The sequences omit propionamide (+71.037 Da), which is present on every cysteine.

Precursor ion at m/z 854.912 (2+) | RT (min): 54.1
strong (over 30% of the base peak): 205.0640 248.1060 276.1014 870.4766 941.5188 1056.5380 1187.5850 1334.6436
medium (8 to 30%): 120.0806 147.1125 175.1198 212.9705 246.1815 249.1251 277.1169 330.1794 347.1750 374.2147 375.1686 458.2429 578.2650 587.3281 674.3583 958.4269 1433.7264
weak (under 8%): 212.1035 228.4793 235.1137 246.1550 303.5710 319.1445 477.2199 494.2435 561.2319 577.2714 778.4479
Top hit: M[+15.9949]GAVFMDAPVSGGVGAAR, 99%
PTMs: oxidation on M1 | Explained intensity: 82% | Bonds covered: 12 of 17 | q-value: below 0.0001 | Source protein: 3-hydroxyisobutyrate dehydrogenase, mitochondrial (HIBADH, Q2HJD7) | Neutral mass: 1707.809 Da
Fragment assignments:
y10 870.4766
y14 1334.6436
b3 276.1014
y11 941.5188
y12 1056.5380
y13 1187.5850
b2 205.0640
a3 248.1060
b4 375.1686
a4 347.1750
y15 1433.7264
y8 674.3583
immonium F 120.0806
y1 175.1198
y7 587.3281
y4 374.2147
b5-CH4SO 458.2429
b3-CH4SO 212.1035
y2 246.1550

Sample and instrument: organism=Bos taurus. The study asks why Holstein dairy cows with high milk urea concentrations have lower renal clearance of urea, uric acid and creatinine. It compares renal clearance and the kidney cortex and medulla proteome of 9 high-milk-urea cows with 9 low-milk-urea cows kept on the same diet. Sample details: strain: German Holstein; material: kidney cortex and medulla; medium: total mixed ration, 15% crude protein. The peptides come from proteins digested with trypsin. Which instrument? Q Exactive HF.